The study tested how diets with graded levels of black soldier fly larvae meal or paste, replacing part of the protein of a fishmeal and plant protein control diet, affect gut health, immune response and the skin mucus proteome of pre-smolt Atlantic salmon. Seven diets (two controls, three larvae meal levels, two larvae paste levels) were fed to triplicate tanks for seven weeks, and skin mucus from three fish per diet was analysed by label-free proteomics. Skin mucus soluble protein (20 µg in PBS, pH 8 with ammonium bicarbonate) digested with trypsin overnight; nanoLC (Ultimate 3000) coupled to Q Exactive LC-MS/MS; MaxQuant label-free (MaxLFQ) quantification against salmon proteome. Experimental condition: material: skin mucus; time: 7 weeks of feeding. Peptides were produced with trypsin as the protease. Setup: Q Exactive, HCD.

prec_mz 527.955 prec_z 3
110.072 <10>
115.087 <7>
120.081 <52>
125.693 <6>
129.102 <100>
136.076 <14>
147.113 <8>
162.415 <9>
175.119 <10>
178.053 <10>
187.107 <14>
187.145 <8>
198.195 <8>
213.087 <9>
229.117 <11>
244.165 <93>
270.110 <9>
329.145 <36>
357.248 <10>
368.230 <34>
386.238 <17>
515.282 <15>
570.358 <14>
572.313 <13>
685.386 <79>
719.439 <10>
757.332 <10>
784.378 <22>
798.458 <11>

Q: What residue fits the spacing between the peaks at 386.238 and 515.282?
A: That is a gap of 129.044, so it matches glutamate (E) (residue mass 129.043).

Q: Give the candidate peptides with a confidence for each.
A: GSKLEGPDIDVNLPK
Est. probability: 99%
Alternatives: none close

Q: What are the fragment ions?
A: 129.10 y1-18, 147.11 y1, 213.09 PD internal, 229.12 DI internal, 244.17 y2, 329.15 DVN internal, 357.25 y3, 368.23 b4-18, 386.24 b4, 515.28 b5, 570.36 y5, 685.39 y6, 784.38 b8, 798.46 y7

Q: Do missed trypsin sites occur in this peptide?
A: Yes, 1: after K3.

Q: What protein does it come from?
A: LOW QUALITY PROTEIN: neuroblast differentiation-associated protein AHNAK (LOC106604153, A0ABM3ERU9), residues 873 to 887.

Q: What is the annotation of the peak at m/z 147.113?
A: Assignment for m/z 147.113: y1, i.e. the last residue (K), charge 1+.